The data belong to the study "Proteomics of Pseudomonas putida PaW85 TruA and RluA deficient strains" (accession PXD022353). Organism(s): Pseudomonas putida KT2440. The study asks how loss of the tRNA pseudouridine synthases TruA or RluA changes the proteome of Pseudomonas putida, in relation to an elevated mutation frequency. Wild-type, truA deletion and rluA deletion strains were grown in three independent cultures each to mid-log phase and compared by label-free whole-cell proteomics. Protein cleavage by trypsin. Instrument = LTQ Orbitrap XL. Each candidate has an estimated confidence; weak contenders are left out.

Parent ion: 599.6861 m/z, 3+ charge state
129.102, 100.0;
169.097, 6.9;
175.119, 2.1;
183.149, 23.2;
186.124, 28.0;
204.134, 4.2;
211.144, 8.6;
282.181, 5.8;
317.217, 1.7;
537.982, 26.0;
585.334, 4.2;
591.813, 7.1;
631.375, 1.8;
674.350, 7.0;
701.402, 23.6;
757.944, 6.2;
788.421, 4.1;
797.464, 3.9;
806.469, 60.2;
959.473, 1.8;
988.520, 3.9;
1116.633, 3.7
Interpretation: GKPIATIKDELADKLGK (99%)
PTMs: none
Chemical formula: C80H141N21O25
Calculated monoisotopic mass: 1796.0407 Da
Share of listed intensity explained: 92%
Backbone bonds with an ion: 8 of 16
From protein: Dipeptidase (PP_0203, Q88RC9)
Residues: 454-470
Organism: Pseudomonas putida
Precursor neutral mass: 1796.036 Da
Residues the ladder does not order: G1-K2, A5-I7, D9-L11, A12-K14, G16-K17
Fragment matches: 129.10 y1-H2O | 169.10 b2-NH3 | 183.15 internal PI-CO | 186.12 b2 | 204.13 y2 | 211.14 internal PI | 282.18 internal PIA | 317.22 y3 | 537.98 y15 3+ | 631.38 y6 | 701.40 y13 2+ | 757.94 y14 2+ | 797.46 b15 2+ | 806.47 y15 2+ | 988.52 y9 | 1116.63 y10